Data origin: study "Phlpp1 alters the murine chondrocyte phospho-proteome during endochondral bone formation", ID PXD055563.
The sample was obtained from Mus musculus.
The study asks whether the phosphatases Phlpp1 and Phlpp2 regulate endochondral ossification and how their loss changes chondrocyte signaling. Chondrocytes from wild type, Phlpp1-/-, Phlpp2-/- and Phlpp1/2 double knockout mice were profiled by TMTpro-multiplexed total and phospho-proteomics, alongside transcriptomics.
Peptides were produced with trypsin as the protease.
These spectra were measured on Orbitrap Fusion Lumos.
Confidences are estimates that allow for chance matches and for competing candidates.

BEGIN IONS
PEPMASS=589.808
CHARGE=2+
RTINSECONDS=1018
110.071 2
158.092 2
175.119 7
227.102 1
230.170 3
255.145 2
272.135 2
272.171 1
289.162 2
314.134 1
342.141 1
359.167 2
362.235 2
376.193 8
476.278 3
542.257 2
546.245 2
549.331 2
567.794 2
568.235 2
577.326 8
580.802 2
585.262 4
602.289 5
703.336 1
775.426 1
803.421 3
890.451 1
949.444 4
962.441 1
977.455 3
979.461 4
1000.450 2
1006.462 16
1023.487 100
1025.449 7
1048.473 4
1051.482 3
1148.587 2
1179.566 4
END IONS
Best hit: [TMTpro]-GNTPESNR
How sure: 99%
Alternative assignments: -
Formula: C41[13C]7H80N14[15N]2O18 | Theoretical neutral mass: 1177.6012 Da | Backbone bonds with an ion: 6 of 7 | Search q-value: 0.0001 | Neutral mass: 1177.601 Da
Peak labels: {"175.119": "y1", "289.162": "y2", "376.193": "y3", "602.289": "y5", "703.336": "y6", "362.235": "b1", "476.278": "b2", "577.326": "b3", "803.421": "b5", "890.451": "b6", "158.092": "y1-NH3", "272.135": "y2-NH3", "359.167": "y3-NH3", "585.262": "y5-NH3", "549.331": "a3", "775.426": "a5", "580.802": "p-H2O(2+)", "314.134": "internal PES"}